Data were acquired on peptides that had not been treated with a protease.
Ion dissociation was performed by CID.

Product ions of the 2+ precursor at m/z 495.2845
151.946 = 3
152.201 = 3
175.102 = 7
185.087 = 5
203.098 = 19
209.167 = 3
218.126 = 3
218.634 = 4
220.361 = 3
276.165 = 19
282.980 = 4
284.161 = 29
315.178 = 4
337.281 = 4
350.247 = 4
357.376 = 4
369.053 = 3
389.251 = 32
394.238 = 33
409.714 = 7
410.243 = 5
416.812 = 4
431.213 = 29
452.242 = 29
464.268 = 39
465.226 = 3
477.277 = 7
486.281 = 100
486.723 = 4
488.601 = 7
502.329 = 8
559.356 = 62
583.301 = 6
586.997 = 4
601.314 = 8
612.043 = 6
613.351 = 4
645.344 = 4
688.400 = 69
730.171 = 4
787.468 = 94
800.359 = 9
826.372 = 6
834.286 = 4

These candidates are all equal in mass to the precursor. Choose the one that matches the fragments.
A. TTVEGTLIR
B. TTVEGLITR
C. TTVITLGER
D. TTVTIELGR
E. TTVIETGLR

B
b and y ions matched to peaks: 6 for A, 9 for B, 3 for C, 4 for D and 4 for E.

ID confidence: 0.99
Annotated peaks: y2 276.17, y3 389.25, y4 502.33, y5 559.36, y6 688.40, y7 787.47, y7^2 394.24, b4 431.21, b6 601.31, b3-H2O 284.16, b6-H2O 583.30, parent-H2O^2 486.28